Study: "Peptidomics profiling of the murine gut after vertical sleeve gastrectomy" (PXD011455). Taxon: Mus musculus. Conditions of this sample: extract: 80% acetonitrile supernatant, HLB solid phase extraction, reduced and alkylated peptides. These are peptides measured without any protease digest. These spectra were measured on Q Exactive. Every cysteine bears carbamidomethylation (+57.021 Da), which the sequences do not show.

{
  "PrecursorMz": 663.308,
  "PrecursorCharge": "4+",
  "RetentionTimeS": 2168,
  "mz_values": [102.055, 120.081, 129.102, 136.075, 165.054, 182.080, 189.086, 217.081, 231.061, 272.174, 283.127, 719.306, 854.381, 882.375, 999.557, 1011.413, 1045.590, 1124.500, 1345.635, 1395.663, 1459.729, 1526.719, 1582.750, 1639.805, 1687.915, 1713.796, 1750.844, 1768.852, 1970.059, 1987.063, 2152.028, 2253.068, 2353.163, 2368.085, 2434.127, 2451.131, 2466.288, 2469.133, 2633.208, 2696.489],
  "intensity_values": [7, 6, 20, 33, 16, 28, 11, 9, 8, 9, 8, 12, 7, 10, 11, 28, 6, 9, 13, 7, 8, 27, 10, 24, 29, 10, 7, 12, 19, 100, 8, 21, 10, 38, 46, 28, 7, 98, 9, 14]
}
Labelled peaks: 182.080 is y1 +Y; 283.127 is y2 +T; 1526.719 is y13; 1639.805 is y14 +I; 1768.852 is y15 +E; 2434.127 is y20; 217.081 is b2 +SE; 719.306 is b6; 882.375 is b7 +Y; 1011.413 is b8 +E; 1124.500 is b9 +I; 2368.085 is b20; 2469.133 is b21 +T; 1750.844 is y15-H2O; 2451.131 is b21-H2O; 189.086 is a2; 854.381 is a7; 102.055 is imm. E; 136.075 is imm. Y
Candidate: SEMRSQYEIMAEKNRKDAEATY
Reliability: 0.90
Mods: none
Calculated monoisotopic mass: 2649.2163 Da
Matched intensity: 56%
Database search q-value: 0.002
Species: Mus musculus
Measured neutral mass: 2649.203 Da
Order taken from the database: S1-E2, M3-Q6, M10-A20